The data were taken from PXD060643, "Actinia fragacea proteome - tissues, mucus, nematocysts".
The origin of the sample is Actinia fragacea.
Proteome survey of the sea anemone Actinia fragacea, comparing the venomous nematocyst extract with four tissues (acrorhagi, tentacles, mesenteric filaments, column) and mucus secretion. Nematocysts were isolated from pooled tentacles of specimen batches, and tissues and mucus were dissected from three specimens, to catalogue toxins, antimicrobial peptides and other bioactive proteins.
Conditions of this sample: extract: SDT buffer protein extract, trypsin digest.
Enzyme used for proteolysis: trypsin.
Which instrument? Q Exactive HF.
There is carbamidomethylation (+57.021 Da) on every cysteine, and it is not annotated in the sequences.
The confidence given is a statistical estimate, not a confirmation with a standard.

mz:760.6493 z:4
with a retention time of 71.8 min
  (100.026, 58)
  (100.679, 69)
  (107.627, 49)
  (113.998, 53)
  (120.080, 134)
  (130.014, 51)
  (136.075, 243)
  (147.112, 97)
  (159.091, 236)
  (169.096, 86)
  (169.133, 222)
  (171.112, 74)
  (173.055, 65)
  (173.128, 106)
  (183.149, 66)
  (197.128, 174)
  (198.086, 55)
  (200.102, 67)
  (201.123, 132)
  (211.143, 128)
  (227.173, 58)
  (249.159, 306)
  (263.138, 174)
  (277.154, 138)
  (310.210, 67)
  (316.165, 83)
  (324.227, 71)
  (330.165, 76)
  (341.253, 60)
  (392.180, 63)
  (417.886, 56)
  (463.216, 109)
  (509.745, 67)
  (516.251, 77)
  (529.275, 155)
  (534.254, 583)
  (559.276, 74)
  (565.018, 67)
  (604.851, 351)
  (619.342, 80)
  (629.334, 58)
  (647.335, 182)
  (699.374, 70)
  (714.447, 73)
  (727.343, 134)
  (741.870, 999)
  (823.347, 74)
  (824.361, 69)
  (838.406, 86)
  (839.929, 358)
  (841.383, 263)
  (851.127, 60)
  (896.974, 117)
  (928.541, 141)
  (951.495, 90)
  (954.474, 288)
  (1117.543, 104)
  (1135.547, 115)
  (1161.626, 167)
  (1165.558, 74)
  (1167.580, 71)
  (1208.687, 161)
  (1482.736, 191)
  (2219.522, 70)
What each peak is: 120.08 -> imm F, 136.08 -> imm Y, 147.11 -> y1+, 249.16 -> a2+, 277.15 -> b2+, 310.21 -> int LPV, 316.17 -> int PAF, 324.23 -> int ILP, 330.17 -> int ISE, 529.28 -> int PAFNV, 727.34 -> y8+, 741.87 -> y15++, 824.36 -> y9-NH3+, 839.93 -> y17++, 841.38 -> y9+, 954.47 -> y10+, 1117.54 -> b11-H2O+, 1135.55 -> b11+, 1167.58 -> y12+, 1482.74 -> y15+
First choice: YISELAGNSTVILPVPAFNVINGGSHAGNK
How sure: high
Mods: none | Chemical formula: C136H215N37O42 | Matched intensity: 45% | Source protein: Enolase (LOC116297526, A0A6P8I1G4) | Order taken from the database: Y1-I2, S3-V11, P14-V15, P16-F18, N19-V20, G23-N29